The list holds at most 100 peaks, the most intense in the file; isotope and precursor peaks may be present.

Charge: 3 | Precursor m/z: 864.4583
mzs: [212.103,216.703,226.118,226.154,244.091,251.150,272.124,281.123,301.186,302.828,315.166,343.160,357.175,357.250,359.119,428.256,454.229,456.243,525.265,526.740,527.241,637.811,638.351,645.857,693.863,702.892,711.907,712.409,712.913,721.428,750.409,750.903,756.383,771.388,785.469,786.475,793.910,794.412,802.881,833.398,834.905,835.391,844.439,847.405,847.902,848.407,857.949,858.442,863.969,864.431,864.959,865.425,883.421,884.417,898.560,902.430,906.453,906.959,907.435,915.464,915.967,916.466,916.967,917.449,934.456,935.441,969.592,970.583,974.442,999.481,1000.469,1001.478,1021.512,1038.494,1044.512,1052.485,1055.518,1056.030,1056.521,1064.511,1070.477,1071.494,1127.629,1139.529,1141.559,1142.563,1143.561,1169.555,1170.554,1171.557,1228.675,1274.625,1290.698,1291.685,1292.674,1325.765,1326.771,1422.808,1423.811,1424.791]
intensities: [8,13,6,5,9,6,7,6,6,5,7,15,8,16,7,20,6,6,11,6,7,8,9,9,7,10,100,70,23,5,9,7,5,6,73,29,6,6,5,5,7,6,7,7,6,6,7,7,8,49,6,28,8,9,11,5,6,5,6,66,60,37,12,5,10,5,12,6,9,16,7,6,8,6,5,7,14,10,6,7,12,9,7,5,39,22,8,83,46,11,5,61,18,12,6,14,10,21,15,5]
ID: SPSNRPSGEASVPPTSAALPFLPVGR 90%
Mods: none | Precursor mass error: +1.0 ppm | Share of listed intensity explained: 47% | Backbone bonds with an ion: 8 of 25 | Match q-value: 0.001 | Protein: Ataxin-2-like protein (Atxn2l, Q7TQH0) | Observed mass: 2590.353 Da | Cleavage: one end was not made by the enzyme | Stretches of unproven order: S1-S3, N4-S11, P14-A17, P20-L22, P23-R26
Peak identities:
ion	m/z
y4	428.256
y7	785.469
y8	898.560
y9	969.592
y13	1325.765
y14	1422.808
y14++	711.907
b3	272.124
b11	1070.477
b12	1169.555
b18++	847.405
y14-H2O++	702.892
b11-H2O	1052.485
b11-H2O++	526.740
b11-NH3++	527.241
b17-H2O++	802.881
a12	1141.559
internal PTSA	357.175
internal PPTSA	454.229
internal PPTSAA	525.265
y14++ 13C	712.409
y14++ 13C2	712.913
y7 13C	786.475
b18++ 13C	847.902
b18++ 13C2	848.407
a12 13C	1142.563
a12 13C2	1143.561
b12 13C	1170.554
b12 13C2	1171.557
y13 13C	1326.771
y14 13C	1423.811

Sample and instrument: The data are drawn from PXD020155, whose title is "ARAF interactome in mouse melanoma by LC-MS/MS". Sample organism: Mus musculus. The sample: strain: NRAS-mutated mouse melanoma cells; material: cultured melanoma cells; medium: HAM F-12 with 10% fetal bovine serum; extract: anti-ARAF immunoprecipitation, on-bead tryptic digest. The digesting enzyme was trypsin. Recorded with HCD fragmentation (instrument: Q Exactive HF-X).